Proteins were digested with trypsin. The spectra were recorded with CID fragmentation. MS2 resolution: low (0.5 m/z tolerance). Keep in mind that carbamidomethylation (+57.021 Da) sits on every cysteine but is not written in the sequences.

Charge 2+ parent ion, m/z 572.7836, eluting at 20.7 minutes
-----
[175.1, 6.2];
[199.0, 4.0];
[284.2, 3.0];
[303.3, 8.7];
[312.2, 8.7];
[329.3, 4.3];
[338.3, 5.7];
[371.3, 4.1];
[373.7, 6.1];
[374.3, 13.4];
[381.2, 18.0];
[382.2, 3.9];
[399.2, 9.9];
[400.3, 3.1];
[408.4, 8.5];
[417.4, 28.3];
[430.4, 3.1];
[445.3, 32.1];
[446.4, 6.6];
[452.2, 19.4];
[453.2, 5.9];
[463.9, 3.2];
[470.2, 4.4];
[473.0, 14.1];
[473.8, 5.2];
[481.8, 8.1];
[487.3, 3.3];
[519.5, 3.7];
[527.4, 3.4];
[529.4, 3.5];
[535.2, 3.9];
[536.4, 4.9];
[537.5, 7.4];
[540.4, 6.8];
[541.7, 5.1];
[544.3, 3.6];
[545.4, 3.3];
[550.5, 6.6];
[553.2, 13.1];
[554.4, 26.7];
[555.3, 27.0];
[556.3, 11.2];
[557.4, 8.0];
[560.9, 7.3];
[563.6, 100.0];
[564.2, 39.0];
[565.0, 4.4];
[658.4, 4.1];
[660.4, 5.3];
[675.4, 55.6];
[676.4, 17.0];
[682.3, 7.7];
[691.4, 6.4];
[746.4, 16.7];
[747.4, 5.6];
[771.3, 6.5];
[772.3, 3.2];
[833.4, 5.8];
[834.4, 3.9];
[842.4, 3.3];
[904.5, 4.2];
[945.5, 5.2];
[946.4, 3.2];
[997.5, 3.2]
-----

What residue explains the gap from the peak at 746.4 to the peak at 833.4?
The separation is 87.0, consistent with serine (S) at residue mass 87.0.

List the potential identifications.
[Gln->pyro-Glu]-QAESATEAAKR (confidence 99%)

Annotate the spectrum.
175.1 [y1 +R] | 303.3 [y2 +K] | 374.3 [y3 +A] | 445.3 [y4 +A] | 675.4 [y6 +TE] | 338.3 [y6++] | 746.4 [y7 +A] | 833.4 [y8 +S] | 417.4 [y8++] | 481.8 [y9++ +E] | 312.2 [b3 +[Gln->pyro-Glu]-QAE] | 399.2 [b4 +S] | 470.2 [b5 +A] | 771.3 [b8 +TEA] | 842.4 [b9 +A] | 658.4 [y6-NH3] | 408.4 [y8-H2O++] | 473.0 [y9-H2O++] | 381.2 [b4-H2O] | 452.2 [b5-H2O] | 682.3 [b7-H2O] | 284.2 [a3] | 371.3 [a4] | 563.6 [precursor-H2O++] | 400.3 [b4 iso1] | 446.4 [y4 iso1] | 676.4 [y6 iso1] | 747.4 [y7 iso1] | 772.3 [b8 iso1] | 834.4 [y8 iso1]

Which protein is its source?
Endoplasmic reticulum transmembrane protein (CGI_10020710, K1S3U6), residues 151 to 161 (not unique: other genes encoding it, 4).

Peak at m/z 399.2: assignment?
For m/z 399.2, the assignment is b4: the first 4 residues (QAES), charge 1+.

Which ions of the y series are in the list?
y1, y2, y3, y4, y6, y7, y8 and y9.